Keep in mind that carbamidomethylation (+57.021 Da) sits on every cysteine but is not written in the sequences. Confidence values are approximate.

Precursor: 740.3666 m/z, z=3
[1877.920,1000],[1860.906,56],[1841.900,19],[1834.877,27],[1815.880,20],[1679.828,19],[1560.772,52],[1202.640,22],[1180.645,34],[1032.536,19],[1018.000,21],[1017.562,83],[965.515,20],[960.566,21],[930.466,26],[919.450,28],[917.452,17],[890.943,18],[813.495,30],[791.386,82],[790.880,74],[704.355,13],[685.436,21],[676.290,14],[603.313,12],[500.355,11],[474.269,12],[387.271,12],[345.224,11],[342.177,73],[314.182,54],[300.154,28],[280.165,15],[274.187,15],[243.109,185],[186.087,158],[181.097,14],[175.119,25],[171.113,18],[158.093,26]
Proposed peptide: NAGVPTVPGSDGLLQSTEEAVR, carrying a sodium ion in place of a proton (+21.982 Da) at an undetermined site
Confidence in the match: high, 90%
Precursor neutral mass: 2218.078 Da
Fragment ions: 158.093: a2; 171.113: internal GL; 175.119: y1; 186.087: b2; 243.109: b3; 274.187: y2; 300.154: internal EAV; 314.182: a4; 342.177: b4; 345.224: y3; 474.269: y4; 603.313: y5; 704.355: y6; 790.880: y15++; 791.386: y7; 890.943: y17++; 919.450: y8; 930.466: y18-H2O++; 1032.536: y9; 1202.640: y11; 1679.828: y16; 1860.906: y18-NH3; 1877.920: y18

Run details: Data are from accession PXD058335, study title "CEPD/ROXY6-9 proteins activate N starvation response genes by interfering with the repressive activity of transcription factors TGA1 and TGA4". Sample: Arabidopsis thaliana. Conditions of this sample: strain: Col-0; material: root; treatment: biotin 150 µM, 1 h; extract: streptavidin pull-down of biotinylated proteins. Digestion of the proteins employed trypsin. Instrument of acquisition: Q Exactive HF. Fragment peaks have been charge-reduced to 1+ wherever their charge could be determined.